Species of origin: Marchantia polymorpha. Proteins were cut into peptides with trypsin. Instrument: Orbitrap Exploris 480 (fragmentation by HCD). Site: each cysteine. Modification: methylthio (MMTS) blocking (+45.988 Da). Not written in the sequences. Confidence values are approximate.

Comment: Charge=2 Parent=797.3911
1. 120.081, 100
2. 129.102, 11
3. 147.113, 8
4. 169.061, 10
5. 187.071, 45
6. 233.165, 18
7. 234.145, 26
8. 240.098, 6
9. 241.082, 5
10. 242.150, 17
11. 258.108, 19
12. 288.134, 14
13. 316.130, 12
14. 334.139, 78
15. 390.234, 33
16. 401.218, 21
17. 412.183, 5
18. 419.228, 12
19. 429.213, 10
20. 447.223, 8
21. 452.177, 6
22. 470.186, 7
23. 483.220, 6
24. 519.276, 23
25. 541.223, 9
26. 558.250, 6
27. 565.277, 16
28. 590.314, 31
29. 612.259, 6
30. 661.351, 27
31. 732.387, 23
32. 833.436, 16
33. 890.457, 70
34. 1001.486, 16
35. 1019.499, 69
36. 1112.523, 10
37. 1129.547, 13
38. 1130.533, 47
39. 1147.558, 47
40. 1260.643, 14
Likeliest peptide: EGFIQEGTAAAEGVSK
Probability: 99%
Could also be: none
Modifications: none; Molecular formula: C68H108N18O26; Monoisotopic mass: 1592.7682 Da; Mass error: -0.4 ppm; Matched intensity: 88%; Measured neutral mass: 1592.768 Da
Marked peaks:
  120.081 immonium F
  129.102 y1-H2O
  147.113 y1
  169.061 b2-H2O
  187.071 b2
  234.145 y2
  240.098 int(QE-H2O)
  242.150 int(IQ)
  258.108 int(QE)
  316.130 b3-H2O
  334.139 b3
  390.234 y4
  419.228 a4
  429.213 b4-H2O
  447.223 b4
  519.276 y5
  558.250 b5-NH3
  565.277 y12-H2O++
  590.314 y6
  661.351 y7
  732.387 y8
  833.436 y9
  890.457 y10
  1001.486 y11-H2O
  1019.499 y11
  1129.547 y12-H2O
  1130.533 y12-NH3
  1147.558 y12
  1260.643 y13